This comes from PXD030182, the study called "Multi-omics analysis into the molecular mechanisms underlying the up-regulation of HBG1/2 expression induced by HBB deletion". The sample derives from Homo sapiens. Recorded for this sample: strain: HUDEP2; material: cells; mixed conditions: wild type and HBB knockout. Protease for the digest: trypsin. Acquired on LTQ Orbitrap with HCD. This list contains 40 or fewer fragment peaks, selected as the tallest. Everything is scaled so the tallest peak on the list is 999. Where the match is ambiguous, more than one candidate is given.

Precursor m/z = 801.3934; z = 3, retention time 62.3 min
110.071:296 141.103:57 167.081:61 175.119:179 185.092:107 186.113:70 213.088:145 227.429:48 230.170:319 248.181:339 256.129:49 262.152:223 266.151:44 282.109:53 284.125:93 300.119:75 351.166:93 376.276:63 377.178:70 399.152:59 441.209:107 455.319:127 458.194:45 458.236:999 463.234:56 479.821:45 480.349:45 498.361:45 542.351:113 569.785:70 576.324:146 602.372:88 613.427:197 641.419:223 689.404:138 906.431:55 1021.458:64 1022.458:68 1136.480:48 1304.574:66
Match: K[+229.1629]PSVPDSASPADDSFVDPGER (confidence 0.70) / [+229.1629]-KPSVPDSASPADDSFVDPGER (confidence 0.20)
From protein: SH2/SH3 adapter protein NCK1 (NCK1, P16333) | Position in protein: 83-103 | Taxon: Homo sapiens | Precursor neutral mass: 2401.158 Da
Ions assigned for the first candidate: 458.236 = y4; 230.170 = tag ion; 641.419 = b4; 613.427 = a4; 175.119 = y1; 455.319 = b2; 542.351 = b3; 441.209 = y4-17; 284.125 = internal PAD; 300.119 = internal PDS; 1022.458 = y9 isotope; 1304.574 = y12; 1021.458 = y9; 399.152 = internal PADD; 906.431 = y8; 282.109 = internal PDS-18; 256.129 = internal ASP; 1136.480 = y10